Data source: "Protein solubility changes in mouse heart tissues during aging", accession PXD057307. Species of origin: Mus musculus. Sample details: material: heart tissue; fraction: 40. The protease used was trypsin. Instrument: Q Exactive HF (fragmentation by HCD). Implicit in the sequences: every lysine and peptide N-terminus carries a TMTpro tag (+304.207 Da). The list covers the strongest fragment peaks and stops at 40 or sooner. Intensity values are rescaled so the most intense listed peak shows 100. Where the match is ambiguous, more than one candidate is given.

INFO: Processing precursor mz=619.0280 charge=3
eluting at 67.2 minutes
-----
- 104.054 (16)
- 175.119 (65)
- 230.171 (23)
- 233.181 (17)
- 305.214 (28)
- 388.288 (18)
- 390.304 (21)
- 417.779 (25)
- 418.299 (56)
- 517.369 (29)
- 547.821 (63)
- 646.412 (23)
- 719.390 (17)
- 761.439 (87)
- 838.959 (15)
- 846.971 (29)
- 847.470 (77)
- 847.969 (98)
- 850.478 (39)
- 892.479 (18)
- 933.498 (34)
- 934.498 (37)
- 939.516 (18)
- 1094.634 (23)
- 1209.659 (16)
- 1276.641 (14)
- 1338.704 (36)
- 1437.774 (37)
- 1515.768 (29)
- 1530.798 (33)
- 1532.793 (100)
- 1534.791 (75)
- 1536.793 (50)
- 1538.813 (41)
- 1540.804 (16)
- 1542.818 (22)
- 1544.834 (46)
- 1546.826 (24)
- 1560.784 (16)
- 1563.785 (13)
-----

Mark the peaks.
104.054 [immonium M], 175.119 [y1], 305.214 [cleaved tag], 390.304 [a1], 417.779 [y4^2], 418.299 [b1], 517.369 [b2], 547.821 [y6^2], 646.412 [b3], 719.390 [y9^2], 761.439 [b4], 892.479 [b5], 1094.634 [y6], 1209.659 [y7], 1338.704 [y8], 1437.774 [y9]

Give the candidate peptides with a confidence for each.
LVEDMENKIR
Estimated confidence: confident
Other possibilities: nothing close

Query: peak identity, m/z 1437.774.
The identity of the m/z 1437.774 peak is y9: the last 9 residues (VEDMENKIR), charge 1+.

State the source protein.
F-actin-capping protein subunit beta (Capzb, P47757), residues 216 to 225.